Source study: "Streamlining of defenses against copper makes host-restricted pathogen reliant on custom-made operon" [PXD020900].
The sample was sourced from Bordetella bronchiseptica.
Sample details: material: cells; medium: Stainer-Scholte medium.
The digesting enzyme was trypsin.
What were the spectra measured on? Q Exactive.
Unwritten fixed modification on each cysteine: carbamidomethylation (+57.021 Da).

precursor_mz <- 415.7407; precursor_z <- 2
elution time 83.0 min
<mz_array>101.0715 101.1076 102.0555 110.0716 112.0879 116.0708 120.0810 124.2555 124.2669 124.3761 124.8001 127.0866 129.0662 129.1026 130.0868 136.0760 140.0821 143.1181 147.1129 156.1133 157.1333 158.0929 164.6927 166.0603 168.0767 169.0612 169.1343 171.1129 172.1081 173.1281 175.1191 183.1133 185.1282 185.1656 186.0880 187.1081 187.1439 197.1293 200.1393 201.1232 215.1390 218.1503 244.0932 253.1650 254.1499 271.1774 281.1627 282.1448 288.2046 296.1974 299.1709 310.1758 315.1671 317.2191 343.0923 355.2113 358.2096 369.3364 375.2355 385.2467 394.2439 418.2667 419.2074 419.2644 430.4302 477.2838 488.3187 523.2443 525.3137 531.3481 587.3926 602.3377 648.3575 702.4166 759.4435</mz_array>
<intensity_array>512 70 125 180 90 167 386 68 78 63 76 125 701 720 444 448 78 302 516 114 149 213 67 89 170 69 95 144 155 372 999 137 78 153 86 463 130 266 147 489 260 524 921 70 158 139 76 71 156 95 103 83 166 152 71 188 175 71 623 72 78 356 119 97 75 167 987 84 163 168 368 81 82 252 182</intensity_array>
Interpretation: AGDVISIR (confidence 99%)
Theoretical neutral mass: 829.4658 Da
Bond coverage: 7 of 7
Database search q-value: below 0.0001
Organism: Bordetella bronchiseptica
Stretches of unproven order: none
What each peak is: y1 = 175.1191, y2 = 288.2046, y3 = 375.2355, y4 = 488.3187, y5 = 587.3926, y6 = 702.4166, y7 = 759.4435, b2 = 129.0662, b3 = 244.0932, y1-NH3 = 158.0929, y2-NH3 = 271.1774, y3-NH3 = 358.2096, a2 = 101.0715, imm. R-NH3 = 112.0879